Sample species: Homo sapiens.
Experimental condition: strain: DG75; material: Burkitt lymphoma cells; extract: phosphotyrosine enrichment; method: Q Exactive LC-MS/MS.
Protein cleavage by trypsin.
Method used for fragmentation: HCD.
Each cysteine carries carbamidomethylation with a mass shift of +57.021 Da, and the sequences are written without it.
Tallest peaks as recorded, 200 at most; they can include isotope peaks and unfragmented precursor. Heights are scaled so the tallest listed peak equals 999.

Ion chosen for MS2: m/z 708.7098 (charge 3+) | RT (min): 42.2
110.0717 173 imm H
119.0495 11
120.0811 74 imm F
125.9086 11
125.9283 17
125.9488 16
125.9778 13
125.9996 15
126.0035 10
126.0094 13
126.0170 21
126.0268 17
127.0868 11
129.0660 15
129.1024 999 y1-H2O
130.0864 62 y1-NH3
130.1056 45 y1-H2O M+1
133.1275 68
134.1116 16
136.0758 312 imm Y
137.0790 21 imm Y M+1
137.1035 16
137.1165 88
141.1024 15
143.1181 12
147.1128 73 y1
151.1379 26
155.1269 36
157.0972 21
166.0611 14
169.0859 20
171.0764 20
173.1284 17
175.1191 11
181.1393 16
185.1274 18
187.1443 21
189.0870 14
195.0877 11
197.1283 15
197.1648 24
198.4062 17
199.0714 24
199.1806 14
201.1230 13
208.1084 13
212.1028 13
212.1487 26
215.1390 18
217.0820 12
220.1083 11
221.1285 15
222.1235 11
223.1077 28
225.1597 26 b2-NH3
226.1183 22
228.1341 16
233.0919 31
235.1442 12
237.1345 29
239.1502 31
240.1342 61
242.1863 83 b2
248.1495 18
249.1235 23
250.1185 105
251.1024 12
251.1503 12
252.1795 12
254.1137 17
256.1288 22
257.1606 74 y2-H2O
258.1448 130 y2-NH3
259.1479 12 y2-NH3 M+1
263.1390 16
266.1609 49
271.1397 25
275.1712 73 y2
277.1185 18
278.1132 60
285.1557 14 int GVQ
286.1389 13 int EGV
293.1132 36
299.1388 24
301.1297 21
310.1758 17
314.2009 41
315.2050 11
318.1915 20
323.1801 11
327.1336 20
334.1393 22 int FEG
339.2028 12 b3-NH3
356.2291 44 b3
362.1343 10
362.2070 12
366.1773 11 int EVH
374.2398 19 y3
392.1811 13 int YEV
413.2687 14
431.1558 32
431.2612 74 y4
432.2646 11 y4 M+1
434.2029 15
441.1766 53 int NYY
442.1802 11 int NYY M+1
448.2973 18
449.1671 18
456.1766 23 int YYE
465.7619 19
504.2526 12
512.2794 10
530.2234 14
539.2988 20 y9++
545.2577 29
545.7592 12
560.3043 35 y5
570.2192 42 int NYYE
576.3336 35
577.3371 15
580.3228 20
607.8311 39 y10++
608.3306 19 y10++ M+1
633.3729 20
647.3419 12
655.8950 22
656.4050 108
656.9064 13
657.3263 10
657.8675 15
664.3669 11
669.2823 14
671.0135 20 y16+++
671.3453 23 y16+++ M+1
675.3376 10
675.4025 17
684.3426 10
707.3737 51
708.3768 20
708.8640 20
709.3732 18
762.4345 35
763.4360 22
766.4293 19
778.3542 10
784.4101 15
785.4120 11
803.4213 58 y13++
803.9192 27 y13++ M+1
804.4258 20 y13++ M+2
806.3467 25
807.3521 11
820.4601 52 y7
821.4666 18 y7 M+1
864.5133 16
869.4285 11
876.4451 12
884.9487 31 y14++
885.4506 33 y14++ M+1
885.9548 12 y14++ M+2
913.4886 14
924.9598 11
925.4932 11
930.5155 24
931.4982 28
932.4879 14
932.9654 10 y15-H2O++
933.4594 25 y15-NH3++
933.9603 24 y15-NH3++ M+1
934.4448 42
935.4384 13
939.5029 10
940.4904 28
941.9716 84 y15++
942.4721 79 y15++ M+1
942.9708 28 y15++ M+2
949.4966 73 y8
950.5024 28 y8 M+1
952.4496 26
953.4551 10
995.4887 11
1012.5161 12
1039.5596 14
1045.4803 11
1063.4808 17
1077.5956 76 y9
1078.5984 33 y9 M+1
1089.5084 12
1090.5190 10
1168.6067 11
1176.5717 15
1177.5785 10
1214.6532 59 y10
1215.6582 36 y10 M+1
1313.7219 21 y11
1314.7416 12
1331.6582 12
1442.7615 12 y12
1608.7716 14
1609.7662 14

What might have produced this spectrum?
* LKNYYEVHKELFEGVQK (confidence 0.99)